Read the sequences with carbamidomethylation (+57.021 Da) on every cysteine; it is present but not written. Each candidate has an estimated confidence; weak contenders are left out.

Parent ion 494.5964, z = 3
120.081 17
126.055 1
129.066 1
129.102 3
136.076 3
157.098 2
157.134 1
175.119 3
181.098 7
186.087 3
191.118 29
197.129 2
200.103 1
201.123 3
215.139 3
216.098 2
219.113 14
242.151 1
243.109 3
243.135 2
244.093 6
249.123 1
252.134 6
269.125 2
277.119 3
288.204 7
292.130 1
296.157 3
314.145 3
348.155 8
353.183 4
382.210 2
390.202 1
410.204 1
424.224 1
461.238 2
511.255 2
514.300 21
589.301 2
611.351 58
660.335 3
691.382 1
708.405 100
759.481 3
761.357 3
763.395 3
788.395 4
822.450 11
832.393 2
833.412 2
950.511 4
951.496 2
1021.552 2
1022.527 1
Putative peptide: AFELAGANPPPELR
Certainty: 0.99
PTMs: none; Theoretical neutral mass: 1480.7674 Da; Precursor error: -0.0 ppm; Explained intensity: 81%; Bonds covered: 11 of 13; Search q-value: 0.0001; Protein match: Probable ATP-dependent RNA helicase DDX46 (LOC113507674, A0A7E5WZR3); Species: Trichoplusia ni; Measured neutral mass: 1480.767 Da; Order taken from the database: A1-F2, P11-E12
Fragment annotation: imm. F 120.081; int. AG 129.066; y1 175.119; int. AN 186.087; a2 191.118; int. AGA 200.103; int. EL-CO 215.139; b2 219.113; int. LAG 242.151; int. GAN 243.109; int. EL 243.135; int. FE-CO 249.123; int. FE 277.119; y2 288.204; int. AGAN 314.145; b3 348.155; int. FEL 390.202; b4 461.238; y4 514.300; b6 589.301; y5 611.351; b7 660.335; y6-NH3 691.382; y6 708.405; y7 822.450; y9 950.511; y10 1021.552

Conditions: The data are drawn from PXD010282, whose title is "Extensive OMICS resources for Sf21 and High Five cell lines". The study covers Spodoptera frugiperda and Trichoplusia ni. Proteins were proteolysed with trypsin. Note that fragments of known charge are reported as if singly charged.